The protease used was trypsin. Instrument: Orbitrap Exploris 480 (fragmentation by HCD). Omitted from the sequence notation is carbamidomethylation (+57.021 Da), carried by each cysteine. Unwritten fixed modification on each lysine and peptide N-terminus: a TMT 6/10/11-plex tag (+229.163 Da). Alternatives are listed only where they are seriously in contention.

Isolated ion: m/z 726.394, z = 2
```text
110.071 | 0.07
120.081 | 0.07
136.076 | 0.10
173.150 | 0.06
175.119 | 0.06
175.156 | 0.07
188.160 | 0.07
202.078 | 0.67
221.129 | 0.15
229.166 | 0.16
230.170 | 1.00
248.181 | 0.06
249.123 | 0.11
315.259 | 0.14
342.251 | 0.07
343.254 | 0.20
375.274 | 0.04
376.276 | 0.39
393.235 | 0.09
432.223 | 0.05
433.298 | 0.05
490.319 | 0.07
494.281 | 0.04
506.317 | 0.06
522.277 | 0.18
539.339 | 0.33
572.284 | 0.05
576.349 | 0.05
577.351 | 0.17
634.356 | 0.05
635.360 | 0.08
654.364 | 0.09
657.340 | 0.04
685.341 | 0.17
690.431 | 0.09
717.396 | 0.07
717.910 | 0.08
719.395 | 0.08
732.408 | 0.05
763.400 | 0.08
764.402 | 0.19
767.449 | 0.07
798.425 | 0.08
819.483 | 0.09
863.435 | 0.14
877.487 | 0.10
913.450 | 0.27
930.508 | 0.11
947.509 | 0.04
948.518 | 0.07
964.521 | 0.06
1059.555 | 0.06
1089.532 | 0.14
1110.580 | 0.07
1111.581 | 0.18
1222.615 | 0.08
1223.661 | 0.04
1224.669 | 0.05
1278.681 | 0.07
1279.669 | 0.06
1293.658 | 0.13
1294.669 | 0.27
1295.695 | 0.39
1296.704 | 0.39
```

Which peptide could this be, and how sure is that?
YEYIDYK (99%)

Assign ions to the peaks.
- y1, 376.28
- y2, 539.34
- y3, 654.36
- y4, 767.45
- y5, 930.51
- y6, 1059.56
- b1, 393.24
- b2, 522.28
- b3, 685.34
- b4, 798.43
- b5, 913.45
- a2, 494.28
- a3, 657.34
- precursor-H2O(2+), 717.40
- immonium Y, 136.08
- intact tag, 230.17

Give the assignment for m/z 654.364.
The ion y3 accounts for m/z 654.364: the last 3 residues (DYK), charge 1+.

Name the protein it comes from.
TonB-dependent receptor (EU348_06805, A0A411DKL4, Chryseobacterium indologenes), residues 432 to 438 (shared; other genes: 3).

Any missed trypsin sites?
It has none.